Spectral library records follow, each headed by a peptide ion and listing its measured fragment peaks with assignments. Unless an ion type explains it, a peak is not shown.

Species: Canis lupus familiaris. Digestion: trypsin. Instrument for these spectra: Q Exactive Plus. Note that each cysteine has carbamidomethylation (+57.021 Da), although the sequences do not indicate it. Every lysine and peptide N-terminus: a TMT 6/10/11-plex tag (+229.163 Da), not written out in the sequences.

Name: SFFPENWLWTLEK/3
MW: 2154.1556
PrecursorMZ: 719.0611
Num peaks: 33
120.08 56 immonium F
159.09 999 immonium W
187.14 38 int TL-CO
197.13 13 int TL-H2O
199.11 27 int PE-CO
215.14 16 int TL
227.10 54 int PE
230.17 201 tag ion
270.12 19 int WT-H2O
272.18 17 int WL-CO
288.13 18 int WT
300.17 16 int WL
317.20 56 b1
341.15 77 int PEN
376.28 235 y1
436.28 34 a2
464.27 143 b2
487.31 34 y2-H2O
505.32 318 y2
527.22 14 int PENW
583.34 80 a3
611.34 376 b3
618.40 179 y3
809.44 26 a5
837.43 139 b5
887.52 20 y5-H2O
905.53 149 y5
923.48 51 a6
951.48 336 b6
1018.61 17 y6
1109.56 45 a7
1137.56 84 b7
1250.64 41 b8
Confidence in the match: near certain

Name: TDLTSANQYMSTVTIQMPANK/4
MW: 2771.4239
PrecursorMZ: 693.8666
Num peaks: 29
101.07 186 immonium Q
104.05 195 immonium M
136.08 600 immonium Y
141.10 117 int PA-CO
159.08 63 int SA
169.10 113 int PA
173.13 50 int TV-CO
183.11 80 int TV-H2O
186.09 51 int AN
201.12 47 int TV
230.17 695 tag ion
242.15 71 int IQ
243.11 68 int NQ
329.71 278 y4(2+)
376.28 410 y1
446.24 282 b2
490.32 242 y2
559.33 161 b3
561.36 268 y3
642.36 84 b4-H2O
658.41 999 y4
660.38 254 b4
729.40 178 b5-H2O
747.41 236 b5
790.45 85 a6
800.43 85 b6-H2O
818.45 220 b6
932.49 173 b7
1060.55 279 b8
Confidence in the match: near certain